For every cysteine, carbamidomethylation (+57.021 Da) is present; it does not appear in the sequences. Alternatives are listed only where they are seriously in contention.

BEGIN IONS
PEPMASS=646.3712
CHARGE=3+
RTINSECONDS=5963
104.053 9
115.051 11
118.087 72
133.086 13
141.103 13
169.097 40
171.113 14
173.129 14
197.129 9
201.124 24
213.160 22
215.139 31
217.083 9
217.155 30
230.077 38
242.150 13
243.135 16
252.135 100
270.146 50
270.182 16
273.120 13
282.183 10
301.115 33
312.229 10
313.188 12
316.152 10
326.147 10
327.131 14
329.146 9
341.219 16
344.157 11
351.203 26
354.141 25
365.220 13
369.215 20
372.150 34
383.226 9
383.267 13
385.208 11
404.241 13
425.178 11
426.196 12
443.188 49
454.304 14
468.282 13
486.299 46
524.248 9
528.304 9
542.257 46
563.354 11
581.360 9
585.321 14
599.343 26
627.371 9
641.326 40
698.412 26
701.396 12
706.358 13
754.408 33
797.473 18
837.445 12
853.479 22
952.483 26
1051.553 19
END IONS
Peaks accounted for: 118.09 [y1 +V], 217.16 [y2 +V], 115.05 [b2 +GG], 230.08 [b3 +D], 301.12 [b4 +A], 372.15 [b5 +A], 443.19 [b6 +A], 542.26 [b7 +V], 641.33 [b8 +V], 754.41 [b9 +L], 853.48 [b10 +V], 468.28 [y5-H2O], 581.36 [y6-H2O], 354.14 [b5-H2O], 425.18 [b6-H2O], 524.25 [b7-H2O], 1051.55 [b12-H2O], 273.12 [a4], 344.16 [a5], 242.15 [internal-AAV], 252.14 [internal-PAT-H2O], 270.15 [internal-PAT], 270.18 [internal-AVV], 282.18 [internal-LPA], 312.23 [internal-VVL], 313.19 [internal-AAAV], 316.15 [internal-VTD], 329.15 [internal-DAAA], 341.22 [internal-AAVV], 369.22 [internal-PATV], 383.23 [internal-LPAT], 383.27 [internal-AVVL], 385.21 [internal-DVAV]
Putative IDs:
  GGDAAAVVLVTDVAVLPATVV - 99%
Explained intensity: 60%
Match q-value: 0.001
From protein: Anamorsin homolog (Mp_5g14280, A0AAF6BI97)
Position in protein: 2-22
Taxon: Marchantia polymorpha
Order not shown by the fragments: T11-T19

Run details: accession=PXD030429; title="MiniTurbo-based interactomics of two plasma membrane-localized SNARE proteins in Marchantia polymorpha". The sample comes from Marchantia polymorpha. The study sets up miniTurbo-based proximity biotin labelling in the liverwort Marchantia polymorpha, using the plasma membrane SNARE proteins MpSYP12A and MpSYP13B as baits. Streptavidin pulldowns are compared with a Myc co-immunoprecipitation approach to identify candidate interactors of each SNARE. Digestion of the proteins employed trypsin. The mass spectrometer used was Q Exactive, with HCD as the fragmentation method.